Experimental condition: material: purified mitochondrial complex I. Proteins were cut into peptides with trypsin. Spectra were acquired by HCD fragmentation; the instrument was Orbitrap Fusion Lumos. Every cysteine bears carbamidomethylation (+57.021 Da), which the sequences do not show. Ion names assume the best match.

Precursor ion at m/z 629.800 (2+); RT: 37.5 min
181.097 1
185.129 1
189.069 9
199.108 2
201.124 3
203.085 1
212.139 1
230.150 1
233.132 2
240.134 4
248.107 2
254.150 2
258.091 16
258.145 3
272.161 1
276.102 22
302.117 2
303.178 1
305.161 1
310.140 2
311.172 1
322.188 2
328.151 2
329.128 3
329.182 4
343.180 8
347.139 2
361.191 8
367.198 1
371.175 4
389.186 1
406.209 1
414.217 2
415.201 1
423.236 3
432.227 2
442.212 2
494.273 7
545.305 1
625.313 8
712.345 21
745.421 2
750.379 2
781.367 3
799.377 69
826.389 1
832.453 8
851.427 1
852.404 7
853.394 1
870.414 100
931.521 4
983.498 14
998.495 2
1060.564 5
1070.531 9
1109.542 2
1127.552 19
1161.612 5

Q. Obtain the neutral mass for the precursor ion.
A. It comes to 1257.585 Da, via (m/z − 1.00728) × 2.

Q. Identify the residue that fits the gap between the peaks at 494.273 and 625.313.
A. The separation is 131.040, consistent with methionine (M) at residue mass 131.040.

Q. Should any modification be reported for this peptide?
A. No, none.

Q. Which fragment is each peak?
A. 185.129 -> int. IA; 189.069 -> b2; 201.124 -> int. SI; 203.085 -> int. MA; 240.134 -> int. GSI-H2O; 248.107 -> a3; 254.150 -> int. SIA-H2O; 258.091 -> b3-H2O; 258.145 -> int. GSI; 272.161 -> int. SIA; 276.102 -> b3; 305.161 -> y2-NH3; 322.188 -> y2; 329.182 -> int. GSIA; 361.191 -> a4; 371.175 -> b4-H2O; 389.186 -> b4; 406.209 -> y3-NH3; 423.236 -> y3; 442.212 -> b5-H2O; 494.273 -> y4; 625.313 -> y5; 712.345 -> y6; 781.367 -> y7-H2O; 799.377 -> y7; 852.404 -> y8-H2O; 853.394 -> y8-NH3; 870.414 -> y8; 983.498 -> y9; 1070.531 -> y10; 1109.542 -> y11-H2O; 1127.552 -> y11

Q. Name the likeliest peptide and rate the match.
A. MGSIASSMATFR
Certainty: 0.99

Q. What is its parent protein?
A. Mitochondrial import receptor subunit-like protein (CTHT_0062880, G0SE88, Chaetomium thermophilum), residues 450 to 461.

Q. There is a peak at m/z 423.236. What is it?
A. Ion y3 is the peak at m/z 423.236: the last 3 residues (TFR), charge 1+.